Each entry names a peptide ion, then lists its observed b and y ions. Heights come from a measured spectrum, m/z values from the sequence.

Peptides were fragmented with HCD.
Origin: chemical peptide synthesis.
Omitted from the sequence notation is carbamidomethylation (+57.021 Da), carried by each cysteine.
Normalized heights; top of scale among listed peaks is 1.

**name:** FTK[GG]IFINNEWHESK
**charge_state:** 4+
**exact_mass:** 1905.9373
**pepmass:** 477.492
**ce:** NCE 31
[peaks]
(147.113,0.24) (y1),
(234.145,0.39) (y2),
(246.134,0.03) (b3^2),
(249.123,0.28) (b2),
(250.627,0.03) (y4^2),
(343.666,0.07) (y5^2),
(363.187,0.23) (y3),
(376.211,0.05) (b5^2),
(386.184,0.03) (y9^3),
(408.188,0.03) (y6^2),
(465.209,0.31) (y7^2),
(491.261,0.29) (b3),
(500.246,0.49) (y4),
(522.231,1.00) (y8^2),
(553.614,0.07) (y12^3),
(578.773,0.63) (y9^2),
(587.618,0.06) (b13^3),
(604.345,0.42) (b4),
(652.307,0.33) (y10^2),
(686.326,0.49) (y5),
(708.849,0.12) (y11^2),
(751.414,0.31) (b5),
(815.368,0.22) (y6),
(864.498,0.05) (b6),
(929.411,0.21) (y7),
(1043.454,0.33) (y8),
(1156.538,0.03) (y9)

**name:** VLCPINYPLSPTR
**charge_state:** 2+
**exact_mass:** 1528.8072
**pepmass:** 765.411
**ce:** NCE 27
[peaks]
(175.119,0.02) (y1),
(213.160,0.20) (b2),
(373.190,0.48) (b3),
(460.251,0.09) (y4),
(470.243,0.02) (b4),
(573.336,0.02) (y5),
(579.319,0.36) (y10^2),
(583.327,0.03) (b5),
(659.335,1.00) (y11^2),
(670.388,0.55) (y6),
(697.370,0.02) (b6),
(715.877,0.01) (y12^2),
(833.452,0.18) (y7),
(860.433,0.04) (b7),
(947.495,0.24) (y8),
(1060.579,0.05) (y9),
(1157.631,0.89) (y10),
(1317.662,0.11) (y11)

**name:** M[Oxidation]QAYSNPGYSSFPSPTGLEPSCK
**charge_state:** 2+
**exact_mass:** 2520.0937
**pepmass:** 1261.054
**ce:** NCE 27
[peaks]
(147.113,0.01) (y1),
(276.101,0.36) (b2),
(307.143,0.06) (y2),
(347.138,0.53) (b3),
(394.175,0.05) (y3),
(491.228,0.99) (y4),
(510.202,0.37) (b4),
(597.234,0.11) (b5),
(620.271,0.22) (y5),
(711.277,0.35) (b6),
(733.355,0.05) (y6),
(790.376,0.17) (y7),
(808.329,0.03) (b7),
(865.351,0.05) (b8),
(891.424,0.02) (y8),
(905.919,0.14) (y17^2),
(962.941,0.03) (y18^2),
(988.477,0.36) (y9),
(1028.414,0.17) (b9),
(1075.509,0.07) (y10),
(1087.989,0.01) (y20^2),
(1115.446,0.07) (b10),
(1123.507,0.03) (y21^2),
(1172.562,1.00) (y11),
(1202.478,0.04) (b11),
(1319.630,0.20) (y12),
(1349.547,0.13) (b12),
(1406.662,0.19) (y13),
(1493.694,0.31) (y14),
(1533.631,0.03) (b14),
(1656.757,0.06) (y15),
(1713.779,0.05) (y16),
(1731.732,0.01) (b16),
(1810.832,0.54) (y17),
(1901.837,0.03) (b18),
(1924.875,0.05) (y18)

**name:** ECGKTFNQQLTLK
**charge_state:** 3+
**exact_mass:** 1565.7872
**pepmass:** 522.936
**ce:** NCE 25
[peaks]
(147.113,0.13) (y1),
(260.197,0.10) (y2),
(290.081,0.05) (b2),
(361.245,0.21) (y3),
(365.727,0.06) (y6^2),
(419.182,0.02) (b7^2),
(422.748,0.06) (y7^2),
(474.329,0.35) (y4),
(483.211,0.01) (b8^2),
(496.282,0.02) (y8^2),
(546.806,0.05) (y9^2),
(602.387,0.29) (y5),
(610.854,0.07) (y10^2),
(639.364,1.00) (y11^2),
(710.848,0.01) (b12^2),
(719.380,0.13) (y12^2),
(730.446,0.18) (y6),
(844.489,0.12) (y7),
(991.557,0.01) (y8),
(1092.605,0.02) (y9)

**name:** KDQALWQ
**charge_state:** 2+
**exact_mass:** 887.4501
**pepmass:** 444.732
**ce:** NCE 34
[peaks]
(147.076,1.00) (y1),
(244.129,0.17) (b2),
(333.156,0.23) (y2),
(372.188,0.10) (b3),
(443.225,0.15) (b4),
(556.309,0.33) (b5),
(742.388,0.08) (b6)